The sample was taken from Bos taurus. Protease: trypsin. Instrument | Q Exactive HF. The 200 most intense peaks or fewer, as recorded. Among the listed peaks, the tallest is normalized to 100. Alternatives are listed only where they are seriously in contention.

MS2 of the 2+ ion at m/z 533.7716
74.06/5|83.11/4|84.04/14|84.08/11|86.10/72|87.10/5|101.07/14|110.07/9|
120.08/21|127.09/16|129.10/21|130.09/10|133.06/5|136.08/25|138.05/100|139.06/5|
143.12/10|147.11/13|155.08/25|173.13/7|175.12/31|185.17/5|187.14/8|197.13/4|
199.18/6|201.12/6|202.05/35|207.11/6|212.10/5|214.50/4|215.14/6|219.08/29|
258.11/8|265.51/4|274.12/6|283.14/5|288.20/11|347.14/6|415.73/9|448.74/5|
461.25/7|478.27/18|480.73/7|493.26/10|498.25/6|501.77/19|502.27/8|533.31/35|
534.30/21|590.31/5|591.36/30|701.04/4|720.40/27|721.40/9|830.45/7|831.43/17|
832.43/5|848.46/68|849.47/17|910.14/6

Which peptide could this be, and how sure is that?
1. AM[Oxidation]QELW[Trp->Kynurenin]LR | 90%

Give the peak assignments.
175.12  y(1)
288.20  y(2)
478.27  y(3)
591.36  y(4)
720.40  y(5)
848.46  y(6)
498.25  y(7)(2+)
219.08  b(2)
347.14  b(3)
461.25  y(3)-NH3
830.45  y(6)-H2O
831.43  y(6)-NH3
415.73  y(6)-H2O(2+)
155.08  b(2)-CH4SO
501.77  precursor-CH4SO(2+)
258.11  internal QE
84.04  Imm-E-H2O
86.10  Imm-L/I
101.07  Imm-Q
87.10  Imm-L/I 13C
502.27  precursor-CH4SO(2+) 13C
721.40  y(5) 13C
832.43  y(6)-NH3 13C
849.47  y(6) 13C

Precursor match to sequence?
Expected m/z 533.7711; deviation +0.9 ppm.